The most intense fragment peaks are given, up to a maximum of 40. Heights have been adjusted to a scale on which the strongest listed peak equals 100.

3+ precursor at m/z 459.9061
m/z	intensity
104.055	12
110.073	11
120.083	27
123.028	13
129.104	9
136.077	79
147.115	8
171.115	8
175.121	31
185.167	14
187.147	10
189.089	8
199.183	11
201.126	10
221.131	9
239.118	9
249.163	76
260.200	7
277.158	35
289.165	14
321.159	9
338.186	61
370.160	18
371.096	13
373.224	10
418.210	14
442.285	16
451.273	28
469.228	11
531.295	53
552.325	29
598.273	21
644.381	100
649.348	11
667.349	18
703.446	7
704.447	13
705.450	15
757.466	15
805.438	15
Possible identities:
1) MTHVELDTIYR: 99%
PTMs: none
Elemental formula: C60H96N16O19S
Mass error: +15.0 ppm
Intensity explained: 37%
Bond coverage: 8 of 10
Measured neutral mass: 1376.696 Da
Stretches of unproven order: M1-H3
Ion assignments: y1 = 175.121; y2 = 338.186; y3 = 451.273; y4 = 552.325; y5 = 667.349; b3 = 370.160; b4 = 469.228; b5 = 598.273; y2-NH3 = 321.159; M immonium = 104.055; H immonium = 110.073; Y immonium = 136.077

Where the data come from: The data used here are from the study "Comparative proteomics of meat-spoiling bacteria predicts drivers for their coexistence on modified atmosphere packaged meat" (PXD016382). Sample conditions: material: bacterial cells; medium: meat simulation medium; time: exponential growth phase. Digested with trypsin. Peptides were fragmented with HCD and the spectra were recorded on Q Exactive HF-X.